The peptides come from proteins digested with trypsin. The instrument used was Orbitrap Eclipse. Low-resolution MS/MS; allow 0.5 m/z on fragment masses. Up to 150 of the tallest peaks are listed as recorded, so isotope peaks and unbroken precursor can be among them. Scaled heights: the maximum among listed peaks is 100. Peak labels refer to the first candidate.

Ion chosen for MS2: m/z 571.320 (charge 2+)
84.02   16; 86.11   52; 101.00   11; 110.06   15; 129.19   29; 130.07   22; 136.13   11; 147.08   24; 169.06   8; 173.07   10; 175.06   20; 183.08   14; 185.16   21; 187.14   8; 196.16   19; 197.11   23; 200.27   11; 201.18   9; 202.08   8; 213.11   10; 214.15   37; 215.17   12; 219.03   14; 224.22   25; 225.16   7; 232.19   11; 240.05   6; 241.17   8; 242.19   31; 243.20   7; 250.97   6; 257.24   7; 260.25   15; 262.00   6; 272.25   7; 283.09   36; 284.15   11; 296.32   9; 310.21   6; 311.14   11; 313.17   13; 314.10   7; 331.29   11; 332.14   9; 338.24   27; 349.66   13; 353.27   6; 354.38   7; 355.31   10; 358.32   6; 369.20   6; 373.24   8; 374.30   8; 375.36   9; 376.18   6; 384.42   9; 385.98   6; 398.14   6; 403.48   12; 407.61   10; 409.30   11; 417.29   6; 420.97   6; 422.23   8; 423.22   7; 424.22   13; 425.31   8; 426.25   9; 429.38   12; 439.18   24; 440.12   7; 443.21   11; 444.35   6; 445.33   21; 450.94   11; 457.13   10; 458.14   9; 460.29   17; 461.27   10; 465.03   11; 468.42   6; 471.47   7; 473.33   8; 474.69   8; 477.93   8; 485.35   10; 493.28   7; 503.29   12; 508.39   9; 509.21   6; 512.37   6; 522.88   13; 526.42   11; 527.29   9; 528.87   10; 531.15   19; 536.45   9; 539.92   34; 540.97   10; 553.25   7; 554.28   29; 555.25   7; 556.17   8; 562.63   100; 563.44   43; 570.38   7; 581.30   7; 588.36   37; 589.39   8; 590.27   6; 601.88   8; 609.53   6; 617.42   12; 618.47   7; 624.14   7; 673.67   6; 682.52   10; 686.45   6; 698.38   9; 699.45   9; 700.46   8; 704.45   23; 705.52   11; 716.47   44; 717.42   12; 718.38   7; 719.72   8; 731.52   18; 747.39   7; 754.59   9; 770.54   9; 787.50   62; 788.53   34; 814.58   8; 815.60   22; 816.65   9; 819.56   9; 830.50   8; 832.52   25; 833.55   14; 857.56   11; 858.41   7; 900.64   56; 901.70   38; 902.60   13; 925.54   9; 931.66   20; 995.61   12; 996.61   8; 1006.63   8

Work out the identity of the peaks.
232.19 is y(2) +GR, 331.29 is y(3) +V, 460.29 is y(4) +E, 588.36 is y(5) +Q, 716.47 is y(6) +Q, 787.50 is y(7) +A, 900.64 is y(8) +L, 450.94 is y(8)++, 242.19 is b(2) +QL, 355.31 is b(3) +L, 426.25 is b(4) +A, 682.52 is b(6) +QQ, 698.38 is y(6)-H2O, 995.61 is y(9)-H2O, 224.22 is b(2)-H2O, 338.24 is b(3)-NH3, 409.30 is b(4)-NH3, 214.15 is a(2) or y(2)-H2O, 562.63 is precursor-H2O++, 86.11 is immonium L/I, 589.39 is y(5) iso1, 717.42 is y(6) iso1, 788.53 is y(7) iso1, 901.70 is y(8) iso1

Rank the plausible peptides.
QLLAQQEVGR
Probability: 0.99
Alternative assignments: none

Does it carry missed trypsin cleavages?
It has none.